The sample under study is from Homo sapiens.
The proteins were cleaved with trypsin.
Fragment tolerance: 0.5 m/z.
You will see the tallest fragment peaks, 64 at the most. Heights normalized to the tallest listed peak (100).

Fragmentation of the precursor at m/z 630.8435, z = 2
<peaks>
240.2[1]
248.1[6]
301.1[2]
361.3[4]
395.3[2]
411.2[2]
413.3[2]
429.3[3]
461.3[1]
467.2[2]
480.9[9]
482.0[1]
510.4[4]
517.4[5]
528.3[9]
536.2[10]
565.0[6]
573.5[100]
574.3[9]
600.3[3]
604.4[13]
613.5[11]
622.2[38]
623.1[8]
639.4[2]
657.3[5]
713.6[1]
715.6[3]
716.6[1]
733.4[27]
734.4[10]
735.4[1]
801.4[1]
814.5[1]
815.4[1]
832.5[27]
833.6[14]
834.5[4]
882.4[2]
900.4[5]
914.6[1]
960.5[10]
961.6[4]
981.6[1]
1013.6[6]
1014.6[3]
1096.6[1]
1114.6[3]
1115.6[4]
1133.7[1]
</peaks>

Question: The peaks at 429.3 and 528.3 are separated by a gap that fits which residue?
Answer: A residue mass of 99.1, that of valine (V), matches the observed gap of 99.0.

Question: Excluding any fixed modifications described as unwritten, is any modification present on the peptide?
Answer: No reportable modification.

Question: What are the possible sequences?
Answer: DGQKVESGVLTK (very strong)

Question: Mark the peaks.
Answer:
y2: 248.1
b3: 301.1
y3: 361.3
b4-H2O: 411.2
b4: 429.3
y9++: 480.9
b5-H2O: 510.4
y5: 517.4
b5: 528.3
y11++: 573.5
y6: 604.4
precursor-H2O++: 622.2
b6: 657.3
y7: 733.4
y7 M+1: 734.4
b8: 801.4
y8: 832.5
y8 M+1: 833.6
b9-H2O: 882.4
b9: 900.4
y9: 960.5
y9 M+1: 961.6
b10: 1013.6
b10 M+1: 1014.6
b11-H2O: 1096.6
b11: 1114.6

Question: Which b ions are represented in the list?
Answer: b3, b4, b5, b6, b8, b9, b10 and b11.

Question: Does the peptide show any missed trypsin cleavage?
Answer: 1 missed, following K4.